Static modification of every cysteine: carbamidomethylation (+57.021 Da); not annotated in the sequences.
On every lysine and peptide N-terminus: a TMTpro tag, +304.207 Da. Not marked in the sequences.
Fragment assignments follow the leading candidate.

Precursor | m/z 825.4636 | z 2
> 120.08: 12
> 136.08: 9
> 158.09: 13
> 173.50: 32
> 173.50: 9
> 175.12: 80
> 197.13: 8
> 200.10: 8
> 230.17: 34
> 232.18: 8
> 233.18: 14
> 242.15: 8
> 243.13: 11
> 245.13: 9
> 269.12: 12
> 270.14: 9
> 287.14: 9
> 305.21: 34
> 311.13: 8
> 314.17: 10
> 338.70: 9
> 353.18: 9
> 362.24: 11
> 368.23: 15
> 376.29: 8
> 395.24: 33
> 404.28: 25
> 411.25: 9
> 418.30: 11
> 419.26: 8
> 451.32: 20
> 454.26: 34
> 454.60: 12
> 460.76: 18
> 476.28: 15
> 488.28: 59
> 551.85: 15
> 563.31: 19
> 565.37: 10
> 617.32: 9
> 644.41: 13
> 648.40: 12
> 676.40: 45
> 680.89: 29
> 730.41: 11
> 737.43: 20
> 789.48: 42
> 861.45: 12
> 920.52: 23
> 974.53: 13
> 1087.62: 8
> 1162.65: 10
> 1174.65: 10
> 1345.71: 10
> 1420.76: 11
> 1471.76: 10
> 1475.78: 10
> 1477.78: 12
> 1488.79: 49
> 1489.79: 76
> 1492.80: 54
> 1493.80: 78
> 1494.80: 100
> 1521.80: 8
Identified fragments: 175.12 y1+, 488.28 y4+, 617.32 y5+, 730.41 y6+, 861.45 y7+, 974.53 y8+, 1087.62 y9+, 1174.65 y10+, 362.24 b1+, 476.28 b2+, 563.31 b3+, 676.40 b4+, 789.48 b5+, 920.52 b6+, 1162.65 b8+, 158.09 y1-NH3+, 287.14 y2-NH3+, 648.40 a4+, 314.17 internal LEA, 305.21 cleaved tag
Plausible peptides:
1) GNSIIMLEALER	secure, 99%
Modified residues: only the fixed ones | Molecular formula: C65[13C]7H125N17[15N]2O22S | Calculated monoisotopic mass: 1648.9143 Da | Mass error: -1.0 ppm | Measured neutral mass: 1648.913 Da

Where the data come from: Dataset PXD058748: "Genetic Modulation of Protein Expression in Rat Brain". The sample analysed here came from Rattus norvegicus. Sample conditions: material: whole brain. Proteins were cut into peptides with trypsin. Precursors were fragmented using HCD; instrument: Orbitrap Fusion.